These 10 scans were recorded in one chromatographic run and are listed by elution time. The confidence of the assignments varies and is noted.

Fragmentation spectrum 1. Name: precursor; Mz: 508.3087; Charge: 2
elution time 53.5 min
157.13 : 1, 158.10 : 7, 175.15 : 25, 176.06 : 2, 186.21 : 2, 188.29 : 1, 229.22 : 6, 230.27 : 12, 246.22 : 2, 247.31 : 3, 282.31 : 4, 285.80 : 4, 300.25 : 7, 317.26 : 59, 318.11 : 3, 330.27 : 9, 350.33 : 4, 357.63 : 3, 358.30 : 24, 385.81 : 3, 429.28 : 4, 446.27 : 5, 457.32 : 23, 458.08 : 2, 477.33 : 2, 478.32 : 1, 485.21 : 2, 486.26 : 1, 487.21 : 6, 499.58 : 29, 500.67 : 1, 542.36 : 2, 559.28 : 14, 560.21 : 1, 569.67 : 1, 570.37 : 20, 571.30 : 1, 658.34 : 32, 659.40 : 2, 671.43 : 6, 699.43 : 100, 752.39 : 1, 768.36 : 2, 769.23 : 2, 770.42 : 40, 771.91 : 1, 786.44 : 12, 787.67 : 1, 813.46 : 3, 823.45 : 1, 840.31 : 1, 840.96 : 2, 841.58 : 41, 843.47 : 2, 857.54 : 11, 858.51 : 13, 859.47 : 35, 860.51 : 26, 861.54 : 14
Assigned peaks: 175.15 (y1), 317.26 (y3), 446.27 (y4), 559.28 (y5), 658.34 (y6), 358.30 (b1), 457.32 (b2), 570.37 (b3), 699.43 (b4), 770.42 (b5), 841.58 (b6), 158.10 (y1-NH3), 229.22 (y2-NH3), 300.25 (y3-NH3), 330.27 (a1), 671.43 (a4), 813.46 (a6), 499.58 (p-H2O++), 560.21 (y5 isotope), 571.30 (b3 isotope), 659.40 (y6 isotope)
Best match: [+229.1629]-QVLEAAR
Conf.: firm
Modifications: a TMT 6/10/11-plex tag on the N-terminus | Chemical formula: C41[13C]4H79N12[15N]O13 | Bonds covered: 6 of 6 | Neutral mass: 1014.603 Da

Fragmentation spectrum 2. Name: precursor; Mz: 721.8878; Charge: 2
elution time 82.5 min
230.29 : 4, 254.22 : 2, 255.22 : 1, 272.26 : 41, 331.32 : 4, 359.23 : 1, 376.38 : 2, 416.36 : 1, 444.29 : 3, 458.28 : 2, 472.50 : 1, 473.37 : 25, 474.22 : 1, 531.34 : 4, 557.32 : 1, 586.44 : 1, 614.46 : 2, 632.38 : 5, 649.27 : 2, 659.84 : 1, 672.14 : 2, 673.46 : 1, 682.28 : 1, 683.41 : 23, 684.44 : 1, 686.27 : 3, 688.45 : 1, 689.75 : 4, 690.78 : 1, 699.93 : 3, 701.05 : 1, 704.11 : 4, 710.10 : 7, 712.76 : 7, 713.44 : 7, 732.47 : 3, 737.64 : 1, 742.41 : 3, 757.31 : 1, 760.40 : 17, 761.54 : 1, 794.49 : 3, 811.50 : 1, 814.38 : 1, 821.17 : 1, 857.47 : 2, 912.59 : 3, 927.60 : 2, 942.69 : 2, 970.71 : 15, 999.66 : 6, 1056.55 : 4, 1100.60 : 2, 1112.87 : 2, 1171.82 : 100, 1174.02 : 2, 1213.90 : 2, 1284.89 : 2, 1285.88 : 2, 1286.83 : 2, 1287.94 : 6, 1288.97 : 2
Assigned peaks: 272.26 (y2), 686.27 (b4), 1056.55 (b7), 1171.82 (b8), 331.32 (a1)
Best match: [+229.1629]-EVVEQLEDPR
Conf.: firm
Modifications: a TMT 6/10/11-plex tag on the N-terminus | Chemical formula: C59[13C]4H104N15[15N]O22 | Bonds covered: 3 of 9 | Neutral mass: 1441.761 Da

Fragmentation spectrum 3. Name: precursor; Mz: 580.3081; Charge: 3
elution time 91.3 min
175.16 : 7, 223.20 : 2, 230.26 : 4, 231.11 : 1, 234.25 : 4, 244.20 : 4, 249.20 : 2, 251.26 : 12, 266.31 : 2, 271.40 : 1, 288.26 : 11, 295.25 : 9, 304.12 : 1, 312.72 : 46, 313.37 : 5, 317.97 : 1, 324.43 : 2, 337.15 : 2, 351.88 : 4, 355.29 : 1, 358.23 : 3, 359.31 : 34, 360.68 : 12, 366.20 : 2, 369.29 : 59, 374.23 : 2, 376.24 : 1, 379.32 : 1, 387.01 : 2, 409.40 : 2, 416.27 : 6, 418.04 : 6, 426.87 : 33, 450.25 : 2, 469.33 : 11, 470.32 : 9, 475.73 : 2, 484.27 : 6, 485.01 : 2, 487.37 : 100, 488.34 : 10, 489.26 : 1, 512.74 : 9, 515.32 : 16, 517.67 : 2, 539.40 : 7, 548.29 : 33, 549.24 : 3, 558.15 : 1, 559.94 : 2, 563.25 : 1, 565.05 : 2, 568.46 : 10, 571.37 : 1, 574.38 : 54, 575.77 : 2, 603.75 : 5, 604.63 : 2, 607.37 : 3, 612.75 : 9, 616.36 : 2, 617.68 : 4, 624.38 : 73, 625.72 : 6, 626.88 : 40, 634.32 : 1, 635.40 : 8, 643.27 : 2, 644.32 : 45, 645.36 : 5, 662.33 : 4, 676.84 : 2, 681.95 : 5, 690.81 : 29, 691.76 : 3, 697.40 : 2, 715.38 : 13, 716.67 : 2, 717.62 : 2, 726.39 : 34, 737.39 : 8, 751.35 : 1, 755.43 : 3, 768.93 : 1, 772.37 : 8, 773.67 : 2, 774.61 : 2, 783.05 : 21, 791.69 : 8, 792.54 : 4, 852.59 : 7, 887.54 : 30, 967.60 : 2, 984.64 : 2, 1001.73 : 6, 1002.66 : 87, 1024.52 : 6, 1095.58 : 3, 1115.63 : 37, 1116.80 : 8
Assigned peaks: 175.16 (y1), 288.26 (y2), 359.31 (y3), 487.37 (y4), 244.20 (y4++), 624.38 (y5), 312.72 (y5++), 737.39 (y6), 369.29 (y6++), 852.59 (y7), 426.87 (y7++), 967.60 (y8), 484.27 (y8++), 1024.52 (y9), 512.74 (y9++), 1095.58 (y10), 548.29 (y10++), 612.75 (y11++), 662.33 (y12++), 416.27 (b1), 515.32 (b2), 644.32 (b3), 715.38 (b4), 772.37 (b5), 887.54 (b6), 1002.66 (b7), 1115.63 (b8), 626.88 (b9++), 690.81 (b10++), 726.39 (b11++), 783.05 (b12++), 469.33 (y4-H2O), 607.37 (y5-NH3), 616.36 (a3), 574.38 (p-H2O+++), 488.34 (y4 isotope), 645.36 (b3 isotope), 1116.80 (b8 isotope)
Best match: [+229.1629]-WVEAGDDLHQALR
Conf.: firm
Modifications: a TMT 6/10/11-plex tag on the N-terminus | Chemical formula: C74[13C]4H120N21[15N]O23 | Bonds covered: 12 of 12 | Neutral mass: 1737.902 Da

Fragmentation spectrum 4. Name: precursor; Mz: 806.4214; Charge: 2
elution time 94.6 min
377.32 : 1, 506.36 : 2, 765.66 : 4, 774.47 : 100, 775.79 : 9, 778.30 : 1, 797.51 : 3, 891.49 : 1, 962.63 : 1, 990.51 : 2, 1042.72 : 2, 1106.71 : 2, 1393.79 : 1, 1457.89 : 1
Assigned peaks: 377.32 (b1), 506.36 (b2), 891.49 (b6), 990.51 (b7), 797.51 (p-H2O++)
Best match: [+229.1629]-FETGNLVM[+15.9949]VSGGR
Conf.: good
Modifications: a TMT 6/10/11-plex tag on the N-terminus and oxidation on M8 | Chemical formula: C66[13C]4H115N18[15N]O22S | Bonds covered: 4 of 12 | Neutral mass: 1610.828 Da

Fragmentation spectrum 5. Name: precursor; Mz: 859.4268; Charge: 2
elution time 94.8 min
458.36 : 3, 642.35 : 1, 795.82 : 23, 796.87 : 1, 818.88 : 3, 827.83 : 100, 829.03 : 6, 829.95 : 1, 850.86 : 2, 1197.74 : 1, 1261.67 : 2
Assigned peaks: 458.36 (b2), 642.35 (b4)
Best match: [+229.1629]-LDALSSM[+15.9949]GGVM[+15.9949]GYR
Conf.: tentative
Neutral mass: 1716.839 Da

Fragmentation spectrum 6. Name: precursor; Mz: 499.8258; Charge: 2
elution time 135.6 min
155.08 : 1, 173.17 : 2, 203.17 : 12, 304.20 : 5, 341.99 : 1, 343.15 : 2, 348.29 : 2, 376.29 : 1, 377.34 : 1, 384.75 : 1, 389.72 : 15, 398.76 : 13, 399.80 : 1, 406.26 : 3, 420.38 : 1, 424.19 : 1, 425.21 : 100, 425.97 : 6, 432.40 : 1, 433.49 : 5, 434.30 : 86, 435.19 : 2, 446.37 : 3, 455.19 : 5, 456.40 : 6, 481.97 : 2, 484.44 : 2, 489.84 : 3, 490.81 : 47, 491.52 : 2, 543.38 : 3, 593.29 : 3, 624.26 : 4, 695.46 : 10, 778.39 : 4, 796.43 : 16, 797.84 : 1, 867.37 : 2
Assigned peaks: 203.17 (y2), 304.20 (y3), 446.37 (y5), 543.38 (y6), 456.40 (b2), 624.26 (b4), 695.46 (b5), 796.43 (b6), 778.39 (b6-H2O), 490.81 (p-H2O++)
Best match: [+229.1629]-LIPAATAL
Conf.: firm
Modifications: a TMT 6/10/11-plex tag on the N-terminus | Chemical formula: C44[13C]4H84N9[15N]O12 | Bonds covered: 5 of 7 | Neutral mass: 997.637 Da

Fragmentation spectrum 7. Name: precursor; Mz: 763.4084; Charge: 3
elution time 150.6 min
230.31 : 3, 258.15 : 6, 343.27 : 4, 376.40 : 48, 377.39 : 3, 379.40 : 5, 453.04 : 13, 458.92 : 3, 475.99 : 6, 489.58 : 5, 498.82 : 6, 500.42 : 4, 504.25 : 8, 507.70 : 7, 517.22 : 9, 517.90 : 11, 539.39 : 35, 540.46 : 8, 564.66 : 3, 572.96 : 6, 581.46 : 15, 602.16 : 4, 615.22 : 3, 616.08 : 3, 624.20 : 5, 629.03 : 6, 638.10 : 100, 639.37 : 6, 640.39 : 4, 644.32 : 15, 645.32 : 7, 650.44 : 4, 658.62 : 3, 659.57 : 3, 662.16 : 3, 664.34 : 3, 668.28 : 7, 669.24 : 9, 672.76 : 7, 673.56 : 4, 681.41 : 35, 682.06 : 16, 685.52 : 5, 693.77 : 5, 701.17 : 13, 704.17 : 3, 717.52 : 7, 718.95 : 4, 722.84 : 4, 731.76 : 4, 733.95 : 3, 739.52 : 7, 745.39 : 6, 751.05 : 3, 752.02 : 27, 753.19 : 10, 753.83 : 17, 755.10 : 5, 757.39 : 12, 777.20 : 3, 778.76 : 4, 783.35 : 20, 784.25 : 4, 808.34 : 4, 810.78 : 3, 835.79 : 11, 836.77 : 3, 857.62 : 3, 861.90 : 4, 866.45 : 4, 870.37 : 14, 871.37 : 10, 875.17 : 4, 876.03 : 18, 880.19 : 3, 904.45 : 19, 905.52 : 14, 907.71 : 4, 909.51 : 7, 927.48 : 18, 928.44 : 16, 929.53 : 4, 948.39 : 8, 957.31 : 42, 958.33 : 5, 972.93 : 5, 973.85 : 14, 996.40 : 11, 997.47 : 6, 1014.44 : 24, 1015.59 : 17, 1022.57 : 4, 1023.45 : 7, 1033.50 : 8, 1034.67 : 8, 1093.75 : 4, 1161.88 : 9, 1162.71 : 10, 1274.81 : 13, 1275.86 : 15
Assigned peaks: 376.40 (y1), 539.39 (y2), 668.28 (y3), 783.35 (y4), 870.37 (y5), 927.48 (y6), 1014.44 (y7), 644.32 (b4), 757.39 (b5), 904.45 (b6), 1033.50 (b7), 517.22 (b7++), 581.46 (b8++), 1274.81 (b9), 638.10 (b9++), 681.41 (b10++), 753.83 (b12++), 957.31 (b15++), 996.40 (y7-H2O), 377.39 (y1 isotope), 540.46 (y2 isotope), 645.32 (b4 isotope), 784.25 (y4 isotope), 871.37 (y5 isotope), 905.52 (b6 isotope), 1015.59 (y7 isotope)
Best match: [+229.1629]-ELTALFEQISGSDEYK[+229.1629]
Conf.: firm
Modifications: a TMT 6/10/11-plex tag on the N-terminus and a TMT 6/10/11-plex tag on K16 | Chemical formula: C97[13C]8H164N20[15N]2O34 | Bonds covered: 12 of 15 | Neutral mass: 2287.203 Da

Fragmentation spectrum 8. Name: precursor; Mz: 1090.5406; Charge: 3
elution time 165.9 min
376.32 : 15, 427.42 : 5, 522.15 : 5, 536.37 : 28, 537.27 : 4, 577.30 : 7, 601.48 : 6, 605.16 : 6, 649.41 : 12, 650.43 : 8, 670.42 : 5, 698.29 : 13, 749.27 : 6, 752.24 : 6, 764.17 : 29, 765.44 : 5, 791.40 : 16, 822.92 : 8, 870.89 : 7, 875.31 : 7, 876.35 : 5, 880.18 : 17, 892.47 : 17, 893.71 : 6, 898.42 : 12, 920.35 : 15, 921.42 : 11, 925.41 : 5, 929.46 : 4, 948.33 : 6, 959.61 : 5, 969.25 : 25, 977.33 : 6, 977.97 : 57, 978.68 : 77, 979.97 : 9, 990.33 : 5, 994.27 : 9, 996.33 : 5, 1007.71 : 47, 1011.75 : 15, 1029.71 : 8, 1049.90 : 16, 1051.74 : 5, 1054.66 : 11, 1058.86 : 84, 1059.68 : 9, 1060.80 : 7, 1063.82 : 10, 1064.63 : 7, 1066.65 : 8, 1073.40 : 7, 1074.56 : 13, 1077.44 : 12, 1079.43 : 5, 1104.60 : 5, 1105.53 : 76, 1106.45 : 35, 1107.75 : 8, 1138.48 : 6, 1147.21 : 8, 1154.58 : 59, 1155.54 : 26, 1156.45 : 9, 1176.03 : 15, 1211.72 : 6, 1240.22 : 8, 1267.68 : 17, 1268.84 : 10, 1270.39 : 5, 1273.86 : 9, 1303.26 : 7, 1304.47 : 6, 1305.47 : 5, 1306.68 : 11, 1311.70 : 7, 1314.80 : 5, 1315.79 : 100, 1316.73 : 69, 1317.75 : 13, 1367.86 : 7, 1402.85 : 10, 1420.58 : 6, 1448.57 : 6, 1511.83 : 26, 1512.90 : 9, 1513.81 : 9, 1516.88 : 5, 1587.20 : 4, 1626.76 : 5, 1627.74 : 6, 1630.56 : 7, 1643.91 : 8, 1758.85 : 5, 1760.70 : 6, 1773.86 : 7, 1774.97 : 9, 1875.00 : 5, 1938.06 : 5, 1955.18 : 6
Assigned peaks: 376.32 (y1), 536.37 (y2), 649.41 (y3), 892.47 (y5), 1007.71 (y6), 1154.58 (y7), 1267.68 (y8), 1643.91 (y11), 1758.85 (y12), 880.18 (y12++), 977.97 (y14++), 1147.21 (y17++), 1176.03 (y18++), 1240.22 (y19++), 791.40 (b4), 920.35 (b5), 977.33 (b6), 1105.53 (b7), 1315.79 (b9), 1511.83 (b11), 1626.76 (b12), 1773.86 (b13), 1875.00 (b14), 1058.86 (b16++), 1367.86 (b21++), 969.25 (y14-H2O++), 1074.56 (y16-NH3++ or y16-H2O++), 537.27 (y2 isotope), 921.42 (b5 isotope), 1106.45 (b7 isotope), 1155.54 (y7 isotope), 1268.84 (y8 isotope), 1316.73 (b9 isotope), 1512.90 (b11 isotope), 1627.74 (b12 isotope), 1774.97 (b13 isotope)
Best match: [+229.1629]-C[+57.0215]C[+57.0215]LQEGQPLPVDFTQLFDQDLC[+57.0215]K[+229.1629]
Conf.: firm
Modifications: a TMT 6/10/11-plex tag on the N-terminus, carbamidomethylation on C1, carbamidomethylation on C2, carbamidomethylation on C22 and a TMT 6/10/11-plex tag on K23 | Chemical formula: C137[13C]8H227N33[15N]2O44S3 | Bonds covered: 16 of 22 | Neutral mass: 3268.600 Da

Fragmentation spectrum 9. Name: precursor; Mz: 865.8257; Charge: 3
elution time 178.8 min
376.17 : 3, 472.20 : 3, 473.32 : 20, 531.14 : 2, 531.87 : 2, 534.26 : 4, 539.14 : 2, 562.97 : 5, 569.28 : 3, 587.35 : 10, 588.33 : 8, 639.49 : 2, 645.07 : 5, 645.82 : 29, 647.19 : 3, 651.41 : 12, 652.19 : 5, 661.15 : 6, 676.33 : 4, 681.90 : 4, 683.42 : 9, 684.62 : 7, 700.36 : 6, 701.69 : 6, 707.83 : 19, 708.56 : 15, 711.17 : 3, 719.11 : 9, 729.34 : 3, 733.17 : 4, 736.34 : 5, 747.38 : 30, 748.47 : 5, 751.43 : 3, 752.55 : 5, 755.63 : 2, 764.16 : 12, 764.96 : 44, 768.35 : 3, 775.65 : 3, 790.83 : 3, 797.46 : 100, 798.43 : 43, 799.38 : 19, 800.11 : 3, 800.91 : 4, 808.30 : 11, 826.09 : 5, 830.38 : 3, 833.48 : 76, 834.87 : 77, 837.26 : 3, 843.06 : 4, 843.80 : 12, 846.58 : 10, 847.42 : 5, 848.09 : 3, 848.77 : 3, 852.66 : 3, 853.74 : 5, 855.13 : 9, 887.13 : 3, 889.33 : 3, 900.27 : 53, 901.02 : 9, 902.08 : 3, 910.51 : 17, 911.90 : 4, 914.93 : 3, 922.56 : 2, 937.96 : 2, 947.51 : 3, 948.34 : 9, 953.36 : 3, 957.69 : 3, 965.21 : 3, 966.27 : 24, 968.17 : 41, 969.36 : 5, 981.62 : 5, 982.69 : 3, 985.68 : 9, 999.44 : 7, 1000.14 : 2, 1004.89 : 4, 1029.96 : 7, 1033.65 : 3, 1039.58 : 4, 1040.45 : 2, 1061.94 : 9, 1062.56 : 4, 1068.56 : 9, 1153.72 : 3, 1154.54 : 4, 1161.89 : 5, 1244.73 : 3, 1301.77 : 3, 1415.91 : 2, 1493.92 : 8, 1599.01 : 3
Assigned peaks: 700.36 (y6), 797.46 (y7), 910.51 (y8), 981.62 (y9), 1068.56 (y10), 683.42 (b4), 846.58 (b5), 1244.73 (b9), 1301.77 (b10), 651.41 (b10++), 707.83 (b11++), 764.16 (b12++), 808.30 (b13++), 843.80 (b14++), 900.27 (b15++), 798.43 (y7 isotope), 847.42 (b5 isotope), 982.69 (y9 isotope)
Best match: [+229.1629]-LQVIYPDADGLLSALPPDLLSR
Conf.: good
Modifications: a TMT 6/10/11-plex tag on the N-terminus | Chemical formula: C116[13C]4H196N27[15N]O35 | Bonds covered: 10 of 21 | Neutral mass: 2594.455 Da

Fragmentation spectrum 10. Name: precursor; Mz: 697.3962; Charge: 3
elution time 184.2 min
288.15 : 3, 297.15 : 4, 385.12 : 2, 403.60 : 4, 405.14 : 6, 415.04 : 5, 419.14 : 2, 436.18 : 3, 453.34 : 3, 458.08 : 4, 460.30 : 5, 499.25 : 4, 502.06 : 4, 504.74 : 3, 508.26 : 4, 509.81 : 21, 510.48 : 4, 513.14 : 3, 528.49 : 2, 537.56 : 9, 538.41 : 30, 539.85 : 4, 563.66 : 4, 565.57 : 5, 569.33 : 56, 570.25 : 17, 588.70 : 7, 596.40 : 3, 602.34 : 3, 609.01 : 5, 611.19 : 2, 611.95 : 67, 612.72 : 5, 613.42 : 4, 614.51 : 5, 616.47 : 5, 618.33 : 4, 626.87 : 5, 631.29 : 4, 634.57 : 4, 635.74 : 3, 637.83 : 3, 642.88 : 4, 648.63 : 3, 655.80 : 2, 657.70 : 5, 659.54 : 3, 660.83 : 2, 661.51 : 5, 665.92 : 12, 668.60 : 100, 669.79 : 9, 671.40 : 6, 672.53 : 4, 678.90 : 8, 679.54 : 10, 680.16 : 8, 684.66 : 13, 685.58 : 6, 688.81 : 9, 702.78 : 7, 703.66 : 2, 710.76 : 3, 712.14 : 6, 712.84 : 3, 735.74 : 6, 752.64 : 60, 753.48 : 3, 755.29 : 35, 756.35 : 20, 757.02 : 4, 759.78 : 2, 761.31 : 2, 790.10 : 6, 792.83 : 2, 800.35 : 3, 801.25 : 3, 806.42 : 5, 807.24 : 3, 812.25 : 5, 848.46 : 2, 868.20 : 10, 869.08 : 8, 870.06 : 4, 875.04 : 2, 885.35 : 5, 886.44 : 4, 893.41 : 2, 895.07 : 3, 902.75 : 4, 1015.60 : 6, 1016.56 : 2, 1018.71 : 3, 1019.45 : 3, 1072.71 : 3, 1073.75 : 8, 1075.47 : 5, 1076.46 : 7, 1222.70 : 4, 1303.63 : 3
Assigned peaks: 288.15 (y2), 569.33 (y5), 755.29 (y7), 868.20 (y8), 1015.60 (y9), 1072.71 (y10), 509.81 (b7++), 1075.47 (b8), 538.41 (b8++), 611.95 (b9++), 752.64 (b12-H2O++), 668.60 (b10++ or y6), 570.25 (y5 isotope), 756.35 (y7 isotope), 1016.56 (y9 isotope)
Best match: [+229.1629]-AC[+57.0215]VDMLVGFLSVPAILR
Conf.: firm
Modifications: a TMT 6/10/11-plex tag on the N-terminus and carbamidomethylation on C2 | Chemical formula: C92[13C]4H161N22[15N]O24S2 | Bonds covered: 6 of 16 | Neutral mass: 2089.167 Da

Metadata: This one is from Paratrimastix pyriformis. Experimental condition: material: cells; tmt channels: differential centrifugation subcellular fractions (LOPIT). Proteins were subjected to digestion with trypsin. Peptides were fragmented with CID and the spectra were recorded on Orbitrap Fusion. Fragments were measured at unit resolution, so match them within 0.5 m/z.